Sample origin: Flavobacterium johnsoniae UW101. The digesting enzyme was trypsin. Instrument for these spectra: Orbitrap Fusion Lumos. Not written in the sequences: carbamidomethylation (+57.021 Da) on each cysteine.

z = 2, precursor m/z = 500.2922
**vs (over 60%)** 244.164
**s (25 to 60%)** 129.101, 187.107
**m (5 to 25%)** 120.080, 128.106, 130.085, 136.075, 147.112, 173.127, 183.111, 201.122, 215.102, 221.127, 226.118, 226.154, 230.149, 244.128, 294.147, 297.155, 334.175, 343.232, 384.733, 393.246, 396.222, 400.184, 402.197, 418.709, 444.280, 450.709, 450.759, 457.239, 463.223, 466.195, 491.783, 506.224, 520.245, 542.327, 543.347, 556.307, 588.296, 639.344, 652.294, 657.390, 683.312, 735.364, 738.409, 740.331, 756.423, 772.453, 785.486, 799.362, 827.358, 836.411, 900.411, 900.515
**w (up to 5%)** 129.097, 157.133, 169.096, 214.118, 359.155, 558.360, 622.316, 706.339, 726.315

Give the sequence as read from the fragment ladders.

The neutral mass is 998.570 Da for the 2+ precursor at m/z 500.2922.

y series, reading in from the C-terminus, initial value water plus a proton (19.018):
y1 147.112: +128.094 = K
y2 244.164: +97.052 = P
y3 343.232: +99.068 = V
y4 444.280: +101.048 = T
y5 543.347: +99.067 = V
y6 657.390: +114.043 = N
y7 785.486: +128.096 = K
y8 900.515: +115.029 = D
From the end of the y ladder to the whole peptide (MH+): 99.06 = V

b ions: N-terminus first, starting mass one proton (1.007):
b2 215.102: +214.095 = a gap (could be D + V, in either order)
b4 457.239: +242.137 = a gap (could be E + L/I, or K + N, in either order)
b5 556.307: +99.068 = V
b7 756.423: +200.116 = a gap (could be L/I + S, or T + V, in either order)
Delta (MH+ - H2O - last b): 225.14 = a gap (could be K + P, in either order)

Record: peptide VDKNVTVPK, matched; mass 998.576 Da, calculated.

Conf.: high, 99%
Labelled peaks: 129.10 is y1-H2O, 130.09 is y1-NH3, 147.11 is y1, 173.13 is int. VT-CO, 183.11 is int. VT-H2O, 187.11 is a2, 201.12 is int. VT, 214.12 is int. NV, 215.10 is b2, 226.15 is y2-H2O, 244.13 is int. DK, 244.16 is y2, 343.23 is y3, 384.73 is y7-NH3++, 393.25 is y7++, 444.28 is y4, 450.76 is y8++, 457.24 is b4, 491.78 is p-NH3++, 543.35 is y5, 556.31 is b5, 639.34 is b6-H2O, 657.39 is y6, 738.41 is b7-H2O, 756.42 is b7, 785.49 is y7, 900.52 is y8